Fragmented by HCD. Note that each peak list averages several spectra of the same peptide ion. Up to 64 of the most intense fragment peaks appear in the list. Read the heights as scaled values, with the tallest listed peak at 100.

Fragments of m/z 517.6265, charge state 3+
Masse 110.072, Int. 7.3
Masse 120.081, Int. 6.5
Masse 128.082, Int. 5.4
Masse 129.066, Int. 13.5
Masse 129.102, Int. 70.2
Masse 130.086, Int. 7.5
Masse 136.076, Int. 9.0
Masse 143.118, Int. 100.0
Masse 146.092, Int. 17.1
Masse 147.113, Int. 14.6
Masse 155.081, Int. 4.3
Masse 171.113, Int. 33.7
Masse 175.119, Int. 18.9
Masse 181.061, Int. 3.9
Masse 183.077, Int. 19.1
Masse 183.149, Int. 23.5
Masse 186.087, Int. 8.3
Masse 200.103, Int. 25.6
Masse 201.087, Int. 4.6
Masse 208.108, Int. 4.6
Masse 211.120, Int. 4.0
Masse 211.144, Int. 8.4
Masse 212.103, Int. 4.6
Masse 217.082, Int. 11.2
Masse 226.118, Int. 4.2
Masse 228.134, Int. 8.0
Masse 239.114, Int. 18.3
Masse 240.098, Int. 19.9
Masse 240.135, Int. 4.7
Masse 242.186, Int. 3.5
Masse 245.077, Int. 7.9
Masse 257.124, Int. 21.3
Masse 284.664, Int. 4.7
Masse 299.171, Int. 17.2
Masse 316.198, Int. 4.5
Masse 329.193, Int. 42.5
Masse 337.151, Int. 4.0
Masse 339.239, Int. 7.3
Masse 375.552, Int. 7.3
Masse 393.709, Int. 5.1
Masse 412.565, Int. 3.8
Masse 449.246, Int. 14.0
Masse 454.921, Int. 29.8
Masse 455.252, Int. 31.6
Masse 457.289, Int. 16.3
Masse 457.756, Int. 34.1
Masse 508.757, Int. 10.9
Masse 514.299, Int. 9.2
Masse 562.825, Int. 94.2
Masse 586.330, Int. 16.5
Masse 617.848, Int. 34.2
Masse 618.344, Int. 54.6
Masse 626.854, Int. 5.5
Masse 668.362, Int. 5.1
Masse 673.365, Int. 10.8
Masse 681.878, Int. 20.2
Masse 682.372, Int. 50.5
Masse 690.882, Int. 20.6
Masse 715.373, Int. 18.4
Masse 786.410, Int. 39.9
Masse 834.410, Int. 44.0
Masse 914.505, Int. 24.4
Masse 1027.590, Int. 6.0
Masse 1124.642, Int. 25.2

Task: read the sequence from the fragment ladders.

A precursor at m/z 517.6265 with charge 3+ means a neutral mass of 1549.858 Da.

y series, read from the C-terminus, beginning at water plus a proton (19.018):
y1 175.119: +156.101 = R
y3 329.193: +154.074 = tentatively G + P, order unknown
y4 457.289: +128.096 = K
y5 586.330: +129.041 = E
y6 715.373: +129.043 = E
y7 786.410: +71.037 = A
y8 914.505: +128.095 = K
y9 1027.590: +113.085 = L/I
y10 1124.642: +97.052 = P
Remainder from the last y ion to MH+: 426.22 = an open gap

b-ion series, N-terminus onward, starting at 1.007 (a proton):
b2 171.113: +170.106 = tentatively A + V, or G + L/I, order unknown
b3 299.171: +128.058 = Q

From b 299.171, y 1124.642 and the neutral mass: 128.06 = Q

What the steps support is [170.106 Da]QQPLKAEEK[154.074 Da]R; they leave the rest open. Each L may be isoleucine.

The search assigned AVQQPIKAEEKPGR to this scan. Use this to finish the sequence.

170.106 Da is AV, whose residues add up to 170.106.
154.074 Da is PG, whose residues add up to 154.074.
Total: 1549.858 Da calculated, 1549.858 Da from the precursor.

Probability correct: 0.99
Ion assignments: 143.12 (a2), 155.08 (internal-PG), 171.11 (b2), 175.12 (y1), 183.08 (internal-AE-18), 183.15 (internal-PI-28), 201.09 (internal-AE), 211.14 (internal-PI), 226.12 (internal-QP), 228.13 (internal-VQ), 242.19 (internal-IK), 257.12 (internal-QQ), 284.66 (y5-18^2), 299.17 (b3), 329.19 (y3), 339.24 (internal-PIK), 393.71 (y7^2), 449.25 (y8-17^2), 457.29 (y4), 457.76 (y8^2), 514.30 (y9^2), 562.83 (y10^2), 586.33 (y5), 617.85 (y11-18^2), 618.34 (y11-17^2), 626.85 (y11^2), 668.36 (internal-PIKAEE), 681.88 (y12-18^2), 682.37 (y12-17^2), 690.88 (y12^2), 715.37 (y6), 786.41 (y7), 914.51 (y8), 1027.59 (y9), 1124.64 (y10)